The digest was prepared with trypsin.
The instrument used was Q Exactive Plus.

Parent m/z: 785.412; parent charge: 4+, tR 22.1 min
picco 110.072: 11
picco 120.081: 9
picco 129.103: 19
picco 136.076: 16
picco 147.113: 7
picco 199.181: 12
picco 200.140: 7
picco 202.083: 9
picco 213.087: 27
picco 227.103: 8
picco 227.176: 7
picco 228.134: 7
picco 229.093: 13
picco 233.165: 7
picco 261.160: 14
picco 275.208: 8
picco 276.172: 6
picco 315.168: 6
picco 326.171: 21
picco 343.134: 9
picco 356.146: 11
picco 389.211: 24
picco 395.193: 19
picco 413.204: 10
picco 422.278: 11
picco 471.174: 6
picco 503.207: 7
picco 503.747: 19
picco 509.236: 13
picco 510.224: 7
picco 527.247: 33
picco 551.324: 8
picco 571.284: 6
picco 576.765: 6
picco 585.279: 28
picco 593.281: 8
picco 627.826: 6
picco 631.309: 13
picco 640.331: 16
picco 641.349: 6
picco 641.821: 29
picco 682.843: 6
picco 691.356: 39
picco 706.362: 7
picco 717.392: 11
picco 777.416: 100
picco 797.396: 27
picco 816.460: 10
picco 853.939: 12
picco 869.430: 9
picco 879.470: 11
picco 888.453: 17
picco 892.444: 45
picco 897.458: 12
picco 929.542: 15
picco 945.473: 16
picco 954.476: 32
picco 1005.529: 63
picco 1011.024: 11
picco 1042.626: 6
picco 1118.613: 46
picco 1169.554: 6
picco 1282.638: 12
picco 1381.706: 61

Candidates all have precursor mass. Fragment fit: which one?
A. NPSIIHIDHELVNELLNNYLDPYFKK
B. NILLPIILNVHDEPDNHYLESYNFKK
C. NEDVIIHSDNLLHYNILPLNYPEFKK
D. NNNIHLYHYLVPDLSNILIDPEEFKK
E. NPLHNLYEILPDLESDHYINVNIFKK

Option: D; peptide: NNNIHLYHYLVPDLSNILIDPEEFKK. For the b and y ions, the match counts are 4 for A, 4 for B, 6 for C, 27 for D and 3 for E.

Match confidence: very strong
Peak identities: 110.072 -> Imm-H, 120.081 -> Imm-F, 129.103 -> y1-H2O+, 136.076 -> Imm-Y, 147.113 -> y1+, 199.181 -> int(IL-CO), 200.140 -> int(NI-CO), 202.083 -> int(SN), 213.087 -> int(PD), 227.103 -> int(PE), 227.176 -> int(IL), 228.134 -> int(NI), 229.093 -> b2+, 275.208 -> y2+, 276.172 -> int(FK), 315.168 -> int(LSN), 326.171 -> int(PDL), 343.134 -> b3+, 356.146 -> int(PEE), 389.211 -> y6++, 413.204 -> int(PDLS), 422.278 -> y3+, 471.174 -> int(DPEE), 503.747 -> b8++, 527.247 -> int(PDLSN), 551.324 -> y4+, 576.765 -> b9-NH3++, 585.279 -> b9++, 593.281 -> b5+, 631.309 -> int(PEEFK), 640.331 -> int(PDLSNI), 641.821 -> b10++, 682.843 -> b11-NH3++, 691.356 -> b11++, 706.362 -> b6+, 777.416 -> y6+, 797.396 -> b13++, 853.939 -> b14++, 869.430 -> b7+, 879.470 -> y15++, 888.453 -> b15-H2O++, 892.444 -> y7+, 897.458 -> b15++, 945.473 -> b16-H2O++, 954.476 -> b16++, 1005.529 -> y8+, 1011.024 -> b17++, 1118.613 -> y9+, 1169.554 -> b9+, 1282.638 -> b10+, 1381.706 -> b11+
Further peaks fit a co-eluting peptide: ATVQQLLVSDIVQR [z=2] - 717.392 -> y6+, 816.460 -> y7+, 929.542 -> y8+, 1042.626 -> y9+